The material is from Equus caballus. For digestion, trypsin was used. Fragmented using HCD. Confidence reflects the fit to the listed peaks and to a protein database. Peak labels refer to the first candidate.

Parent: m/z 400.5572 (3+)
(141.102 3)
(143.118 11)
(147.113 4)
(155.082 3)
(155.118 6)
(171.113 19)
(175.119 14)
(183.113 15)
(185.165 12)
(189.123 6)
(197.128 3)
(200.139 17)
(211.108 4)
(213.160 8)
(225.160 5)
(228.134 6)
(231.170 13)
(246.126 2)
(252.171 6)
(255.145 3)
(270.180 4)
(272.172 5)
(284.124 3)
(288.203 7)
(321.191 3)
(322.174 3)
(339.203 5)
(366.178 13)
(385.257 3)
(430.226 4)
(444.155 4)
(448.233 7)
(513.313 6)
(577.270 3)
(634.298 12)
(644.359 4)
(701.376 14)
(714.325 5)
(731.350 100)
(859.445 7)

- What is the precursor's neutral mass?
  It is 1198.650 Da, since (m/z − 1.00728) × 3 gives that value.

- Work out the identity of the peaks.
  - 175.12: y_1 +R
- 288.20: y_2 +L
- 448.23: y_3 +C[+57.0215]
- 634.30: y_5 +GE
- 731.35: y_6 +P
- 366.18: y_6(2+)
- 859.45: y_7 +K
- 430.23: y_7(2+)
- 228.13: b_2 +LN
- 714.33: y_6-NH3
- 211.11: b_2-NH3
- 200.14: a_2
- 155.08: internal PG
- 284.12: internal PGE
- 444.16: internal PGEC[+57.0215]

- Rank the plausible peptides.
  LNLKPGEC[+57.0215]LR (99%)

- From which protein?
  Galectin (A0A9L0STW5), residues 97 to 106; it is shared, with other genes numbering 5.

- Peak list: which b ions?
  b2.

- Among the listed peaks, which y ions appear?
  y1, y2, y3, y5, y6 and y7.

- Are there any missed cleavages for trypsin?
  None present.